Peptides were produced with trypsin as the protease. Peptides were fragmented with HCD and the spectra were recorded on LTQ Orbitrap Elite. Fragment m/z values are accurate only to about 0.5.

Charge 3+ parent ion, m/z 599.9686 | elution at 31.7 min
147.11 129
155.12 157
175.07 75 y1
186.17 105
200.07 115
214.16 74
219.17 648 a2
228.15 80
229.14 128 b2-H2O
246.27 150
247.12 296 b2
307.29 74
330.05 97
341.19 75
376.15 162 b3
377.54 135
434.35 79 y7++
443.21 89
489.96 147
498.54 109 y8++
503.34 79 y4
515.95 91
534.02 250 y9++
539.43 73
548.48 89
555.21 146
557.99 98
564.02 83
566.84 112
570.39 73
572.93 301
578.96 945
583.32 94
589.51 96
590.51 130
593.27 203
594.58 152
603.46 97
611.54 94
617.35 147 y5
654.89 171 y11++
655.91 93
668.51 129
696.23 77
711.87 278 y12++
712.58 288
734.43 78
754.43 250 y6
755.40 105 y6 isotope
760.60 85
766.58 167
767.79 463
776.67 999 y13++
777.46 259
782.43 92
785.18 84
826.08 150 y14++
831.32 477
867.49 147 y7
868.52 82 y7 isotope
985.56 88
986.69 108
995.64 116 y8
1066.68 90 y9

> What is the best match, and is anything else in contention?
M[+15.9949]VENIEAQLHNSLQR (near certain, 99%)

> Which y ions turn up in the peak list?
y1, y4, y5, y6, y7, y8, y9, y11, y12, y13 and y14.

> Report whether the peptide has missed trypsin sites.
It has none.

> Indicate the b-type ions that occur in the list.
b2 and b3.

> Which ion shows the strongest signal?
At m/z 776.67 the ion is y13++, which denotes the last 13 residues (ENIEAQLHNSLQR), charge 2+.